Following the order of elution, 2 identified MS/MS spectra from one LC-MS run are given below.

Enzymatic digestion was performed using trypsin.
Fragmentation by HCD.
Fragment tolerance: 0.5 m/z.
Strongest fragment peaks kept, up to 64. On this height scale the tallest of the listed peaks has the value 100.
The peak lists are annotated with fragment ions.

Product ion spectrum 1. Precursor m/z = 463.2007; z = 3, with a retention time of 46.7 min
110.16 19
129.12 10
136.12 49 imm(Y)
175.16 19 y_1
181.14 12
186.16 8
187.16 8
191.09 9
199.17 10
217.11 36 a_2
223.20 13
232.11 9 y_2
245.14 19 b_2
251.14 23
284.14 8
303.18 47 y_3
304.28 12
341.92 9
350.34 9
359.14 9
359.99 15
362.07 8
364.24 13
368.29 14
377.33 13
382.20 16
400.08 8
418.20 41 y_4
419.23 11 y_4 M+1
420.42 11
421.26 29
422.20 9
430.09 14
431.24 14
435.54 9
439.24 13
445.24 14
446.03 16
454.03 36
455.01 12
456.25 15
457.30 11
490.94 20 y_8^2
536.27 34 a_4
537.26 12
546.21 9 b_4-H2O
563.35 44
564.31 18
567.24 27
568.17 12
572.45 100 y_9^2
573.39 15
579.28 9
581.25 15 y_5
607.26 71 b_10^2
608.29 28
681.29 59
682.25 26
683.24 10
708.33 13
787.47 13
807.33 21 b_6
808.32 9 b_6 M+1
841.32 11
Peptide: DEYRQDYDAGR (0.98)
Formula: C57H82N18O23
Mass error: +0.2 ppm
Backbone bonds with an ion: 7 of 10
Measured neutral mass: 1386.580 Da

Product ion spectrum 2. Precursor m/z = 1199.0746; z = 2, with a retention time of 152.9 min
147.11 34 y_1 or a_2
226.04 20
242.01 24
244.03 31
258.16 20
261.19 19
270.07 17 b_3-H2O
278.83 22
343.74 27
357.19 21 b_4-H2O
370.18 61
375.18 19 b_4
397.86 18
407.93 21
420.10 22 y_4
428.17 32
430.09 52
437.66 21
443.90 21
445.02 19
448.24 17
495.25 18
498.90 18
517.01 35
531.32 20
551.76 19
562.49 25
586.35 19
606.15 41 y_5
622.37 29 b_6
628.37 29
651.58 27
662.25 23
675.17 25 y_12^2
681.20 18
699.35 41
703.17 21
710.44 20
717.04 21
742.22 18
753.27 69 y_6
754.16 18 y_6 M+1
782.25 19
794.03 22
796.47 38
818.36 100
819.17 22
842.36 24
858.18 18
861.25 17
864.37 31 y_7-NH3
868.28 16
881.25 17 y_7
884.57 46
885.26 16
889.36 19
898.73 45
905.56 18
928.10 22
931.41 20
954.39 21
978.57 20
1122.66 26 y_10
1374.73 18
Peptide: SSLSC[+57.0215]SLQEGLIPGSQFWDASK (0.90)
Formula: C104H161N27O36S
Mass error: +1.2 ppm
Backbone bonds with an ion: 8 of 21
Measured neutral mass: 2396.135 Da